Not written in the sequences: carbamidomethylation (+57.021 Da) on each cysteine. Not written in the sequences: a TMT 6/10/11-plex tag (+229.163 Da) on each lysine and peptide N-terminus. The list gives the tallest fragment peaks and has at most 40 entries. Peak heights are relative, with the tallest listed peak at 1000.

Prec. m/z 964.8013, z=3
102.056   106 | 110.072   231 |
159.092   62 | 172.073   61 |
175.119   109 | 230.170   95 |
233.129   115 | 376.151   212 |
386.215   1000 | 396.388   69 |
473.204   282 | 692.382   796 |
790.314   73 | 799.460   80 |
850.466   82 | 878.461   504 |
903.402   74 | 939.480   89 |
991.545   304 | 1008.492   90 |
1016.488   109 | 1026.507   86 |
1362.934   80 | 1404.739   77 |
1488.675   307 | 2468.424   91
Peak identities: 175.12 [y1 +R] | 386.22 [y3 +PN] | 790.31 [y6 +ECD] | 903.40 [y7 +I] | 1016.49 [y8 +L] | 1488.68 [y12] | 692.38 [b4] | 878.46 [b5 +W] | 991.55 [b6 +I] | 1404.74 [b10] | 850.47 [a5] | 172.07 [NG internal] | 376.15 [PYD internal] | 473.20 [PPYD internal] | 102.06 [imm(E)] | 159.09 [imm(W)] | 230.17 [whole tag]
Proposed peptide: FLSDWIINGEPPYDLIECDPNR (90%)
Modifications: only the fixed ones; Calculated monoisotopic mass: 2891.4003 Da; Cleavages seen: 9 of 21; Source protein: Dimethylglycine dehydrogenase, mitochondrial (dmgdh, A0AC58IBU5); Species: Danio rerio; Order taken from the database: F1-D4, I7-E10, P11-D14, E17-D19, P20-N21

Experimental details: The sample under study is from Danio rerio. Sample conditions: material: liver; time: 21 days exposure. The proteins were cleaved with trypsin. MS instrument: Q Exactive.